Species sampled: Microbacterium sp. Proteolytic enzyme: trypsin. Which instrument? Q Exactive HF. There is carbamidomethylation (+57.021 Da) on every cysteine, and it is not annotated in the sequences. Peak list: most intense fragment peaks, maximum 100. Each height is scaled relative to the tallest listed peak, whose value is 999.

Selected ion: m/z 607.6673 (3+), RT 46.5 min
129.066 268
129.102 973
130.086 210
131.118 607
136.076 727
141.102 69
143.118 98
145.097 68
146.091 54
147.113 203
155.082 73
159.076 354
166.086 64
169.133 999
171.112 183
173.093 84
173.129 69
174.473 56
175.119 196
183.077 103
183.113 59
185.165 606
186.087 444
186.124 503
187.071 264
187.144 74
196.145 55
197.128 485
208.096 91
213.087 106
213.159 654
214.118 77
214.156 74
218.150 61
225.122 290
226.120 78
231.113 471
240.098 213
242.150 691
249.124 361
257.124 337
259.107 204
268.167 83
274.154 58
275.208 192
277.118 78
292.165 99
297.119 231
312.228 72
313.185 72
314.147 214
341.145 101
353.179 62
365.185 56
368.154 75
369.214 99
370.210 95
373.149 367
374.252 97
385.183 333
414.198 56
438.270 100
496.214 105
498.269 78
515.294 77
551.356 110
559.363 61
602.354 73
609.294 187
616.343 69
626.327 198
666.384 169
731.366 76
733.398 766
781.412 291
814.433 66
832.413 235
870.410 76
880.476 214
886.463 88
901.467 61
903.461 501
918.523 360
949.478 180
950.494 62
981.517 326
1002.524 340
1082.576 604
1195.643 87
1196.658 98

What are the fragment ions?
[(147.113, "y1+ +K"), (275.208, "y2+ +K"), (438.270, "y3+ +Y"), (551.356, "y4+ +L"), (666.384, "y5+ +D"), (781.412, "y6+ +D"), (880.476, "y7+ +V"), (981.517, "y8+ +T"), (1082.576, "y9+ +T"), (1195.643, "y10+ +I"), (242.150, "b2+ +IQ"), (313.185, "b3+ +A"), (370.210, "b4+ +G"), (498.269, "b5+ +Q"), (626.327, "b6+ +Q"), (129.102, "y1-H2O+"), (130.086, "y1-NH3+"), (225.122, "b2-NH3+"), (353.179, "b4-NH3+"), (609.294, "b6-NH3+"), (214.156, "a2+"), (257.124, "QAG internal"), (314.147, "GQQ internal"), (385.183, "QAGQ internal"), (136.076, "imm(Y)")]

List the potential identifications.
IQAGQQITTVDDLYKK
Confidence in the match: good, 90%
Apparently also in the isolation window: VLVATDLAQER [z=2] - y1+ 175.119, b2+ 213.159, b3+ 312.228, y5+ 616.343, y6+ 731.366, y7+ 832.413, y8+ 903.461, y9+ 1002.524